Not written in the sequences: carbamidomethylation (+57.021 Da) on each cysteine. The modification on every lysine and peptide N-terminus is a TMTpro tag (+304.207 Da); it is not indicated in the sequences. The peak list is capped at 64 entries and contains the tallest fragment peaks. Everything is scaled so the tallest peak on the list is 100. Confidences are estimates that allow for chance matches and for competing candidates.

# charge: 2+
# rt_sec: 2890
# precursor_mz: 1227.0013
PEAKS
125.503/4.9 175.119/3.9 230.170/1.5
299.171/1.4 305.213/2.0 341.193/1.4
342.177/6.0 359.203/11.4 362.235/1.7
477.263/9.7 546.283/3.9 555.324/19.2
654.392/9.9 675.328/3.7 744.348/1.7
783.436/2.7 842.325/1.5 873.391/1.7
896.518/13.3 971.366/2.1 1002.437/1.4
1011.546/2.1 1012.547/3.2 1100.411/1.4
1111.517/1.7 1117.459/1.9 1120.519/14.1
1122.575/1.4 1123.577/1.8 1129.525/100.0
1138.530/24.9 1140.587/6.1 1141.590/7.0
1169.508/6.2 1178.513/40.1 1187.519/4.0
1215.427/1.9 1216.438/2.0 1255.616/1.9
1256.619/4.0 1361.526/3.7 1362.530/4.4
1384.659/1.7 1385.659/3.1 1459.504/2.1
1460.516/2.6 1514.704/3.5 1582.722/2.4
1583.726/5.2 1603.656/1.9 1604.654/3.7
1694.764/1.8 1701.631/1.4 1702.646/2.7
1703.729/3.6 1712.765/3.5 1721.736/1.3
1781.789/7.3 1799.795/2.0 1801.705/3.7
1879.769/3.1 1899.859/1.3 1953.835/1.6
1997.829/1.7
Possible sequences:
* GDS(+79.97)ES(+79.97)EEDEDLEVPVPSR: 99%
Modified residues: phosphorylation on S3 and phosphorylation on S5
Elemental formula: C88[13C]7H152N22[15N]2O47P2
Calculated mass: 2451.9892 Da
Error: -0.5 ppm
Bonds covered: 12 of 17
Neutral mass: 2451.988 Da
Explained peaks: y5+ 555.324, y8+ 896.518, y3+ 359.203, y6+ 654.392, b2+ 477.263, y10+ iso1 1141.590, y10+ 1140.587, y3-NH3+ 342.177, y1+ 175.119, b3-H3PO4+ 546.283, b4-H3PO4+ 675.328, y7+ 783.436, b12-H3PO4+ iso1 1702.646, b10-H3PO4+ iso1 1460.516, y14-H3PO4+ 1582.722, b6-H3PO4+ 971.366, y9+ 1011.546, b10-H3PO4+ 1459.504, cleaved tag 305.213, b8-H3PO4+ iso1 1216.438, y11+ 1255.616, b8-H3PO4+ 1215.427, y10-H2O+ iso1 1123.577, y12+ 1384.659, b1+ 362.235, b5-H3PO4+ 842.325, b12-H3PO4+ 1701.631, b7-H3PO4+ 1100.411, y3-H2O+ 341.193, y10-H2O+ 1122.575

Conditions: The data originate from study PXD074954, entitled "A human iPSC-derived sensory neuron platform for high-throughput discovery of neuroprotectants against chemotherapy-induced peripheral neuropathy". Derived from Homo sapiens. SDS lysis, reduction/alkylation, methanol/chloroform precipitation, Lys-C/trypsin digestion, Fe-NTA phosphopeptide enrichment, TMTpro 18plex labelling, high-pH reversed-phase fractionation into 24 fractions, LC-MS/MS on Orbitrap Ascend. Experimental condition: run type: fraction series; extract: Fe-NTA phosphopeptide enrichment; fraction: 5. Cleaved with trypsin. Precursors were fragmented using HCD; instrument: Orbitrap Ascend.